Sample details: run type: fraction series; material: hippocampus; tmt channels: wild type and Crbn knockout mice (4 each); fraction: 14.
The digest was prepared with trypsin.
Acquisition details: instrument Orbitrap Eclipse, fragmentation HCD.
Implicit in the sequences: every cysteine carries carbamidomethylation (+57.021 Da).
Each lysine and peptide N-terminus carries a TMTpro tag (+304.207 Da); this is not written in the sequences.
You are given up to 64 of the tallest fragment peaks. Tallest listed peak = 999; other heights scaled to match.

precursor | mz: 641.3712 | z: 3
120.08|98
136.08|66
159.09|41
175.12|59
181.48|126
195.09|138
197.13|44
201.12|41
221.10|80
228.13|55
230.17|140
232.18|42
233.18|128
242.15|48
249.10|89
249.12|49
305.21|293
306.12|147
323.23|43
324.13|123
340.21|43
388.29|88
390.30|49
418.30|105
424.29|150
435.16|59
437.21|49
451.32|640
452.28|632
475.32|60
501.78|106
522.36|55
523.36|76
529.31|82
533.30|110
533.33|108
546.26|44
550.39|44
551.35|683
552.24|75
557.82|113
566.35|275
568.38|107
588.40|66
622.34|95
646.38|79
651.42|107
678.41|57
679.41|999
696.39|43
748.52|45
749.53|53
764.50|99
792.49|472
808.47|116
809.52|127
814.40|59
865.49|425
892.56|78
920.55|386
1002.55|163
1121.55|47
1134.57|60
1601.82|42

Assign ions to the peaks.
451.32 = y1 +K, 566.35 = y2 +D, 808.47 = y4 +EI, 865.49 = y5 +G, 1002.55 = y6 +H, 501.78 = y6(2+), 452.28 = b1 +F, 551.35 = b2 +V, 679.41 = b3 +Q, 792.49 = b4 +L, 920.55 = b5 +Q, 529.31 = b6(2+) +H, 557.82 = b7(2+) +G, 622.34 = b8(2+) +E, 424.29 = a1, 523.36 = a2, 651.42 = a3, 764.50 = a4, 892.56 = a5, 195.09 = int(HG), 228.13 = int(VQ), 242.15 = int(QL), 306.12 = int(HGE-H2O), 324.13 = int(HGE), 437.21 = int(HGEI), 120.08 = imm. F, 305.21 = whole tag

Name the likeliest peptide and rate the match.
  FVQLQHGEIDK: near certain

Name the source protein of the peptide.
Cytoplasmic polyadenylation element-binding protein 4 (CPEB4, Q17RY0, Homo sapiens), residues 643 to 653; number of other genes with the same peptide: 1.

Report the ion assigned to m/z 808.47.
The signal at m/z 808.47 is annotated y4: the last 4 residues (EIDK), charge 1+.